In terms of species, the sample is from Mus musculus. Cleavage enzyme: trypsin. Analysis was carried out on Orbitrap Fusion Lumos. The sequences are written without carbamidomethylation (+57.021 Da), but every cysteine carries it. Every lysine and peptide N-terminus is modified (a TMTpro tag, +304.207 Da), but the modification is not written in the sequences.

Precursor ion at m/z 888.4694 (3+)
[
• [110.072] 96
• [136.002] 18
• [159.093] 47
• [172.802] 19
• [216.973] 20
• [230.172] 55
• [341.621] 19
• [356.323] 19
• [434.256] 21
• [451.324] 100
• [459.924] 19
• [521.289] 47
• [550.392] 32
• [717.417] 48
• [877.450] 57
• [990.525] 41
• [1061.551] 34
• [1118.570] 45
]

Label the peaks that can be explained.
y1 = 451.324, imm. H = 110.072, b5 = 877.450, b4 = 717.417, b2 = 521.289, imm. W = 159.093, b8 = 1118.570, b6 = 990.525, b7 = 1061.551, y2 = 550.392, b1 = 434.256

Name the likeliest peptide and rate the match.
ESPVCIAGWCHLAEAQVK [99%]

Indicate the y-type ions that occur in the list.
y1 and y2.

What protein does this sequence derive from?
Superkiller complex protein 3 (Skic3, F8VPK0), residues 301 to 318.

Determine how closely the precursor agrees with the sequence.
Compared with the calculated m/z (888.4692), the error amounts to +0.3 ppm.

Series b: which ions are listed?
b1, b2, b4, b5, b6, b7 and b8.